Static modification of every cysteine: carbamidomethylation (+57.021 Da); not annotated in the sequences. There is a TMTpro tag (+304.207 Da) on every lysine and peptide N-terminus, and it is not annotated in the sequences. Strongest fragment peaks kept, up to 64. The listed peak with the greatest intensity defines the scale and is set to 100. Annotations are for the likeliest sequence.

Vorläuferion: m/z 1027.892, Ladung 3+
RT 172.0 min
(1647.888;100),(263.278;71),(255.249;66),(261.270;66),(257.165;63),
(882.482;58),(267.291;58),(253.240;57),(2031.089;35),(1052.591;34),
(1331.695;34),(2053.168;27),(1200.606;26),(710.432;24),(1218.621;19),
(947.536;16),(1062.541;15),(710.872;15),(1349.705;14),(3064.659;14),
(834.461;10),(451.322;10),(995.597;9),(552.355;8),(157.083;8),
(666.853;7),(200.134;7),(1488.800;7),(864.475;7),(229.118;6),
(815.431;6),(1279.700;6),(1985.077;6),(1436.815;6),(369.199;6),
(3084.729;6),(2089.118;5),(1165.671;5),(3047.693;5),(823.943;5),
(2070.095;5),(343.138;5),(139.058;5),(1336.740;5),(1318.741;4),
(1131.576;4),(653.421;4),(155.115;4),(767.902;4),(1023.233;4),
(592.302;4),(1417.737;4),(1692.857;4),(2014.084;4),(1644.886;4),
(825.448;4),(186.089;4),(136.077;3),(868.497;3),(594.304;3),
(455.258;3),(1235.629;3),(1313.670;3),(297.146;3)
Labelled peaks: 451.322 is y1, 653.421 is y3, 710.432 is y4, 834.461 is b5, 947.536 is b6, 1349.705 is b10, 1647.888 is b13, 2031.089 is b17, 864.475 is y6-NH3, 1318.741 is y11-NH3, 1131.576 is b8-H2O, 1218.621 is b9-H2O, 1331.695 is b10-H2O, 2014.084 is b17-NH3, 2070.095 is b18-H2O
Putative IDs:
1) LVSDDLDSSLANLVGNLGIGNGTTK [90%]
Elemental formula: C120[13C]14H227N31[15N]4O46 | Share of listed intensity explained: 28% | Bonds covered: 8 of 24 | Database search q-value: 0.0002 | Residues whose order the peaks leave open: L1-D5, D7-L10, A11-L13, V14-L17, G18-N21

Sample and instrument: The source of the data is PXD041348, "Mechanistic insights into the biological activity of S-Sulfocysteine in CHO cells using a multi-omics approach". Organism: Cricetulus griseus. Conditions of this sample: run type: fraction series; strain: CHO-K1 GS; material: cells; extract: tryptic peptides, high pH reversed-phase fraction; fraction: fraction 3. Enzyme used for proteolysis: trypsin. For these measurements the instrument was timsTOF Pro.